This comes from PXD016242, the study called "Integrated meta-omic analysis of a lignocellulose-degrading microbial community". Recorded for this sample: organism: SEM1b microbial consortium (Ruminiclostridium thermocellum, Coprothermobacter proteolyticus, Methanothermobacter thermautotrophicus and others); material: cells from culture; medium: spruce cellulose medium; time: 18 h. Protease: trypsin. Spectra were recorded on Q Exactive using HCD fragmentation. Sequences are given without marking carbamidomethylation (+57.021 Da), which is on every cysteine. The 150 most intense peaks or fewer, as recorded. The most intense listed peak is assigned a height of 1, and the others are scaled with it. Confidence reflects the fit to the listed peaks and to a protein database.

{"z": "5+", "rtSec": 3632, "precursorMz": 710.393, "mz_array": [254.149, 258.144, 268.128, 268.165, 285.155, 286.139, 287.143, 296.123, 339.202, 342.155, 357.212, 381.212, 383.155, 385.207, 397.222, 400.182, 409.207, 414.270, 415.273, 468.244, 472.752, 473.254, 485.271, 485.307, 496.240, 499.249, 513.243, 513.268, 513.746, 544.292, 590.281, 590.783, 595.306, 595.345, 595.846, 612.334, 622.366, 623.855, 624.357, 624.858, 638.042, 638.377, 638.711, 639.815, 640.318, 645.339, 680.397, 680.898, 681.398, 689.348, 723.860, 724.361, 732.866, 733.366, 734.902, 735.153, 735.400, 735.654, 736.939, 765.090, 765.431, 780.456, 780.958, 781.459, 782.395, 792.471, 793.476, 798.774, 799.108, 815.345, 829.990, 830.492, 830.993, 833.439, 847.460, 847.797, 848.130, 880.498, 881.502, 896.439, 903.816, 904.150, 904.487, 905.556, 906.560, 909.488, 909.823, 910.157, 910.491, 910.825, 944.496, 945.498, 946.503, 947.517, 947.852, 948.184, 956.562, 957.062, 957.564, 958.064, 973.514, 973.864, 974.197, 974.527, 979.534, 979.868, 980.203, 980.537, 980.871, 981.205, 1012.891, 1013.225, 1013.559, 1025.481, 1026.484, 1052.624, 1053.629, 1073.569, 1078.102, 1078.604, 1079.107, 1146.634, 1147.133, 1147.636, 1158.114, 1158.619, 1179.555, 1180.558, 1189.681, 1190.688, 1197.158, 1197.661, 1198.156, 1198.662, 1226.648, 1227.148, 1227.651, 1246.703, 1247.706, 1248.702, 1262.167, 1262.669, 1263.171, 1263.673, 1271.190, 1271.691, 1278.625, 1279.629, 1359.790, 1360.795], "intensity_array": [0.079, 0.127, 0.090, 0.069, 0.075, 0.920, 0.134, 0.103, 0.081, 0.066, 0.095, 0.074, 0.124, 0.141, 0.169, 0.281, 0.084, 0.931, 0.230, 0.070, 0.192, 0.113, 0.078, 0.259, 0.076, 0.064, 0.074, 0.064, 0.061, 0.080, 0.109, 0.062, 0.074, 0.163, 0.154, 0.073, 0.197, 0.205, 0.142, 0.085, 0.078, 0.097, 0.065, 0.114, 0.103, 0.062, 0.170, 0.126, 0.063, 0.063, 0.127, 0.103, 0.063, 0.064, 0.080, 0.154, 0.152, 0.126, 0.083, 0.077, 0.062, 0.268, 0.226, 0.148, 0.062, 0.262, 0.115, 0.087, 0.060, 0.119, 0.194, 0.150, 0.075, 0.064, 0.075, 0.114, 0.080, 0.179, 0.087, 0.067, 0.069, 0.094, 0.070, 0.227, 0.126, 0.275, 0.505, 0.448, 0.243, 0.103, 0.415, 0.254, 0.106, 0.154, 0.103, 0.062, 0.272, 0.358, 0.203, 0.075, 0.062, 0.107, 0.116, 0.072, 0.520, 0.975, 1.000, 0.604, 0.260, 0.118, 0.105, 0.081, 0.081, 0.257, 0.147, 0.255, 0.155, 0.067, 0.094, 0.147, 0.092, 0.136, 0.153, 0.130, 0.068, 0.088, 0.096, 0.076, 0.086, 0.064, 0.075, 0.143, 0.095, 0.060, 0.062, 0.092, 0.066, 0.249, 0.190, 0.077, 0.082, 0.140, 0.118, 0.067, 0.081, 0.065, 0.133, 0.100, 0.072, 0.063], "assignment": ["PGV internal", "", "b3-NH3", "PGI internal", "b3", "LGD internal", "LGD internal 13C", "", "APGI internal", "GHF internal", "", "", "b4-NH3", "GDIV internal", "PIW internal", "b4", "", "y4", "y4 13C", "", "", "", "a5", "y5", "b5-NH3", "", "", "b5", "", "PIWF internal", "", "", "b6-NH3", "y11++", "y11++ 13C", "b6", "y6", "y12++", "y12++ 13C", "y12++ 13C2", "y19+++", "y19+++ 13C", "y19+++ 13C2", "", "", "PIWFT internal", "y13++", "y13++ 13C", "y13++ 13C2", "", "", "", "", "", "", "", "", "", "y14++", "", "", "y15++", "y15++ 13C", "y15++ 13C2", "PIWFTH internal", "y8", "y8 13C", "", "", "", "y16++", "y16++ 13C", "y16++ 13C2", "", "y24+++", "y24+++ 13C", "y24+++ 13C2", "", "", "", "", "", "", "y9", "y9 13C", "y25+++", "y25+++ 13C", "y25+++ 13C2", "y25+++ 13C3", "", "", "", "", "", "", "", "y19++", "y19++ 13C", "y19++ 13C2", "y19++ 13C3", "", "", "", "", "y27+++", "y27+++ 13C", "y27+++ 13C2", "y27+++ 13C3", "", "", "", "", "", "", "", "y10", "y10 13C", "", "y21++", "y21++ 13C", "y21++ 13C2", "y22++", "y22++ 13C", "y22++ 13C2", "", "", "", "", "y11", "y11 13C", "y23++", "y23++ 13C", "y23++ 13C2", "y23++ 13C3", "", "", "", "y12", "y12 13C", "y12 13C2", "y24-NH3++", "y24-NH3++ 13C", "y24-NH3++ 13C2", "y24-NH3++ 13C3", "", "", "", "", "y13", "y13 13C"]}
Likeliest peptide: NLGDIVPIWFTHNEPGVVSLLGHFLGIHAPGIK (confidence 0.99)
Calculated monoisotopic mass: 3546.9140 Da | Cleavages seen: 22 of 32 | From protein: Beta-glucosidase A (bglA, P26208) | Protein's organism: Acetivibrio thermocellus | Precursor neutral mass: 3546.929 Da | Stretches of unproven order: N1-G3, P7-I8, N13-E14, P15-V17, G26-I27, P30-K33